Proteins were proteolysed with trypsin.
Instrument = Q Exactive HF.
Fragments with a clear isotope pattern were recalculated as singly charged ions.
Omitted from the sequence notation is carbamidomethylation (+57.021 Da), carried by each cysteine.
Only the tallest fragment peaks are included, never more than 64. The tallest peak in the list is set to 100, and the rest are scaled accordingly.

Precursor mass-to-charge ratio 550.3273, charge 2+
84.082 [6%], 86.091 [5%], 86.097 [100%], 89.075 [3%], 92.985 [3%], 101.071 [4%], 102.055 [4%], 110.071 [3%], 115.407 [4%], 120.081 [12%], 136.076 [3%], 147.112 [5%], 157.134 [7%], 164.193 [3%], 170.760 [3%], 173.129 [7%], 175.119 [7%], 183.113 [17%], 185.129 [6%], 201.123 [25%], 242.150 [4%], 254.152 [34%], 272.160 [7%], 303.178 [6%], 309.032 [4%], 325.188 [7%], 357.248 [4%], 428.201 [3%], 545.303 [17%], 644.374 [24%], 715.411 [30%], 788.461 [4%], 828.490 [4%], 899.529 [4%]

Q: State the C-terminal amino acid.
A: The residue is arginine (R).

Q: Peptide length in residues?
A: Residues: 10.

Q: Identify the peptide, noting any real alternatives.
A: LSALAVLEQR 0.99

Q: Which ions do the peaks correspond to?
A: 86.10: imm(L/I); 101.07: imm(Q); 102.06: imm(E); 157.13: AL-CO internal; 173.13: a2; 175.12: y1; 183.11: b2-H2O; 185.13: AL internal; 201.12: b2; 254.15: b3-H2O; 272.16: b3; 303.18: y2; 545.30: y4; 644.37: y5; 715.41: y6; 828.49: y7; 899.53: y8

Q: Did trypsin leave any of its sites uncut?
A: None present.

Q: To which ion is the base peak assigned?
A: Identity of m/z 86.097: imm(L/I) - the immonium ion of leucine or isoleucine.

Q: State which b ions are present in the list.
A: b2 and b3.

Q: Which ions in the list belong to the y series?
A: y1, y2, y4, y5, y6, y7 and y8.